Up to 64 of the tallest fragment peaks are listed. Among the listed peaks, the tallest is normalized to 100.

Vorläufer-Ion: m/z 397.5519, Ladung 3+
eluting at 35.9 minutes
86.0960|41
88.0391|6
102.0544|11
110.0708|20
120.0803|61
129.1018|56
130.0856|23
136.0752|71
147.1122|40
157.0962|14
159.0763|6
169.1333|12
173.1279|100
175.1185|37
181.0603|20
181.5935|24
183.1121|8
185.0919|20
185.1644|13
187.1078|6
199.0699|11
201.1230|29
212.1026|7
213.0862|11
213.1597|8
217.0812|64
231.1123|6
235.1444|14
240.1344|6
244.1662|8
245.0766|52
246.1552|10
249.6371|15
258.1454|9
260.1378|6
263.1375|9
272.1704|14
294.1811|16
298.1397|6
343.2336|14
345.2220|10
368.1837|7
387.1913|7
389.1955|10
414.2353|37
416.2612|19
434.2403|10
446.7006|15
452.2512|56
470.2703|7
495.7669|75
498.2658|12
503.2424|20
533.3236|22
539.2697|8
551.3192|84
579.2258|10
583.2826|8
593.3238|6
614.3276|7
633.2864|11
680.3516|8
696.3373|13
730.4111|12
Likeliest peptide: SLYPDGSKPVK, 99%
Modifications: none | Formula: C54H87N13O17 | Precursor error: -0.4 ppm | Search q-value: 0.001 | Precursor neutral mass: 1189.634 Da
Labelled peaks: [(147.1122, "y1"), (343.2336, "y3"), (730.4111, "y7"), (414.2353, "y8^2+"), (495.7669, "y9^2+"), (201.1230, "b2"), (633.2864, "b6"), (129.1018, "y1-18"), (130.0856, "y1-17"), (183.1121, "b2-18"), (173.1279, "a2"), (86.0960, "immonium L/I"), (88.0391, "immonium D"), (136.0752, "immonium Y")]

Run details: Source organism: Homo sapiens. Experimental condition: material: sural nerve tissue, fresh frozen; extract: RIPA buffer then 8 M urea, Bullet Blender; dose: 10000 µg tissue. Proteolysis was carried out with trypsin. Data were collected with HCD fragmentation on Orbitrap Eclipse.